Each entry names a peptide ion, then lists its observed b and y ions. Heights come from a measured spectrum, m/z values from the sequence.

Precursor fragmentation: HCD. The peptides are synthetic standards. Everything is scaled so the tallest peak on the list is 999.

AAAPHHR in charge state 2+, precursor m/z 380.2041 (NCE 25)
[143.081,400] b2
[175.119,140] y1
[214.119,130] b3
[273.648,999] y4(2+)
[309.167,450] y5(2+)
[312.178,170] y2
[344.686,160] y6(2+)
[448.230,30] b5
[449.237,160] y3
[546.290,839] y4
[585.289,30] b6
[617.327,260] y5
[688.364,50] y6

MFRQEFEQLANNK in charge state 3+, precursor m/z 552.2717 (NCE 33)
[147.113,370] y1
[261.156,340] y2
[346.663,140] b5(2+)
[375.199,310] y3
[420.197,80] b6(2+)
[435.217,170] b3
[446.236,999] y4
[484.718,100] b7(2+)
[548.748,70] b8(2+)
[559.320,639] y5
[563.276,130] b4
[687.378,240] y6
[688.849,100] y11(2+)
[692.318,849] b5
[762.384,160] y12(2+)
[816.421,180] y7
[839.387,390] b6
[968.429,480] b7
[1096.488,260] b8

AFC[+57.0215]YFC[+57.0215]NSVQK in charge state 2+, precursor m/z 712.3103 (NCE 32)
[147.113,170] y1
[219.113,380] b2
[275.171,240] y2
[374.240,140] y3
[379.143,589] b3
[441.711,30] y7(2+)
[461.272,210] y4
[523.242,20] y8(2+)
[542.207,40] b4
[575.315,250] y5
[603.258,100] y9(2+)
[689.275,20] b5
[735.345,609] y6
[882.414,999] y7
[1045.477,679] y8
[1205.508,380] y9

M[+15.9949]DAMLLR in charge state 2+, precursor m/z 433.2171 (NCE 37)
[175.119,999] y1
[263.070,280] b2
[288.203,490] y2
[334.107,180] b3
[401.287,659] y3
[532.328,649] y4
[603.365,559] y5
[718.392,310] y6

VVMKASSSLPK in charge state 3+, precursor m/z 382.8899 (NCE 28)
[147.113,130] y1
[199.144,150] b2
[244.166,759] y2
[357.250,40] y3
[409.243,500] y8(2+)
[444.282,50] y4
[474.763,460] y9(2+)
[524.297,310] y10(2+)
[531.314,80] y5
[618.346,330] y6
[689.383,999] y7
[790.413,20] b8
[817.478,450] y8
[948.518,60] y9

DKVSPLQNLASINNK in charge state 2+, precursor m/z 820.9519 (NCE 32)
[147.113,150] y1
[244.129,929] b2
[261.156,340] y2
[343.198,999] b3
[375.199,559] y3
[430.230,679] b4
[441.738,20] b8(2+)
[488.283,160] y4
[498.280,30] b9(2+)
[527.282,30] b5
[533.798,20] b10(2+)
[575.315,519] y5
[577.314,20] b11(2+)
[606.341,260] y11(2+)
[640.366,80] b6
[646.352,430] y6
[649.857,180] y12(2+)
[699.391,20] y13(2+)
[759.436,200] y7
[763.438,130] y14(2+)
[768.425,100] b7
[873.479,330] y8
[882.468,60] b8
[995.552,70] b9
[1001.537,190] y9
[1066.589,120] b10
[1114.621,110] y10
[1153.621,90] b11
[1211.674,969] y11
[1266.705,70] b12
[1298.706,709] y12
[1380.748,80] b13
[1397.775,210] y13
[1494.791,20] b14

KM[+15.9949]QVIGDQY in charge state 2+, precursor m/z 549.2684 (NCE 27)
[182.081,500] y1
[276.138,70] b2
[308.678,80] b5(2+)
[310.140,170] y2
[337.189,20] b6(2+)
[394.702,140] b7(2+)
[404.196,60] b3
[425.167,30] y3
[458.731,30] b8(2+)
[482.188,80] y4
[503.265,460] b4
[595.272,140] y5
[616.349,999] b5
[673.370,230] b6
[694.341,20] y6
[788.397,500] b7
[916.456,450] b8

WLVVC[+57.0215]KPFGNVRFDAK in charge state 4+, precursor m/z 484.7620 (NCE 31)
[147.113,280] y1
[218.150,759] y2
[300.171,220] b2
[333.177,10] y3
[384.205,120] y10(3+)
[399.239,50] b3
[426.903,20] y11(3+)
[442.247,10] b7(2+)
[453.743,50] y8(2+)
[480.245,180] y4
[498.307,20] b4
[513.270,230] y13(3+)
[527.277,140] y9(2+)
[544.292,10] b9(2+)
[546.292,280] y14(3+)
[575.804,999] y10(2+)
[583.987,160] y15(3+)
[597.312,20] b15(3+)
[636.346,30] y5
[639.851,270] y11(2+)
[719.867,350] y12(2+)
[735.415,20] y6
[769.401,230] y13(2+)
[818.935,30] y14(2+)
[906.479,120] y8
[1053.548,70] y9
[1150.600,280] y10

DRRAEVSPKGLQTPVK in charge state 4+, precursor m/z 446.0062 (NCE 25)
[147.113,500] y1
[512.615,250] b14(3+)
[520.286,250] b9(2+)
[545.637,999] b15(3+)

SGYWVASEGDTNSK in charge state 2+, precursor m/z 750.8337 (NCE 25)
[147.113,20] y1
[234.145,30] y2
[308.124,170] b3
[348.188,30] y3
[449.235,60] y4
[494.203,320] b4
[564.262,30] y5
[593.272,290] b5
[597.275,90] y11(2+)
[621.284,180] y6
[664.309,120] b6
[678.807,30] y12(2+)
[837.358,450] y8
[880.384,20] b8
[908.396,999] y9
[1007.464,470] y10
[1193.543,150] y11